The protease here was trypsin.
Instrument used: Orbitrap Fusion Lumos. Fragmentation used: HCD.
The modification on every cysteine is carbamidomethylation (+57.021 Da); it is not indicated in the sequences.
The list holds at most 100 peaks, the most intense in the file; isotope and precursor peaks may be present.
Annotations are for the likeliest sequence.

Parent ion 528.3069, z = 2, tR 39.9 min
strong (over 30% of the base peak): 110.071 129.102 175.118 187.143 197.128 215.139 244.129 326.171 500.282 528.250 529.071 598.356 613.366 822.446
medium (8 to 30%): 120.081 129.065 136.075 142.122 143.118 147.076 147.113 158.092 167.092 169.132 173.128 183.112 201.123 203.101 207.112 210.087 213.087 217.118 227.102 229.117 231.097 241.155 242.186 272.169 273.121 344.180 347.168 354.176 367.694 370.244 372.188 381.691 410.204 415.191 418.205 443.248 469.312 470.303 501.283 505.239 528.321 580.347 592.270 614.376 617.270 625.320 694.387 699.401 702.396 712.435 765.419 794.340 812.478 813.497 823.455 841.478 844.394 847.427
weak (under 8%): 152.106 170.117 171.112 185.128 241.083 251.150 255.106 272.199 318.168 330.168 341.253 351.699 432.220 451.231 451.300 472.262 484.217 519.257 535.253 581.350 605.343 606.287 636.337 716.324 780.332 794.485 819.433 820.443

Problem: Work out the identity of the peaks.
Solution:
| m/z | ion |
|---|---|
| 244.129 | y2 |
| 197.128 | b2-H2O |
| 187.143 | a2 |
| 326.171 | b3-H2O |
| 613.366 | y5 |
| 215.139 | b2 |
| 500.282 | y4 |
| 469.312 | VLKQ internal |
| 147.076 | y1 |
| 344.180 | b3 |
| 354.176 | y3-H2O |
| 372.188 | y3 |
| 712.435 | y6 |
| 370.244 | LKQ internal |
| 227.102 | y2-NH3 |
| 841.478 | y7 |
| 443.248 | b4 |
| 501.283 | y4 13C |
| 129.065 | y1-H2O |
| 341.253 | VLK internal |
| 330.168 | TEV internal |

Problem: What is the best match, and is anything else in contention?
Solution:
1. LTEVLKQPQ - high

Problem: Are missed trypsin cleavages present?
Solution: Cleavage did not occur after K6; the total is 1.

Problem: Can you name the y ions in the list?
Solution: y1, y2, y3, y4, y5, y6 and y7.

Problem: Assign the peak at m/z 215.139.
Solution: m/z 215.139 represents b2, namely the first 2 residues (LT), charge 1+.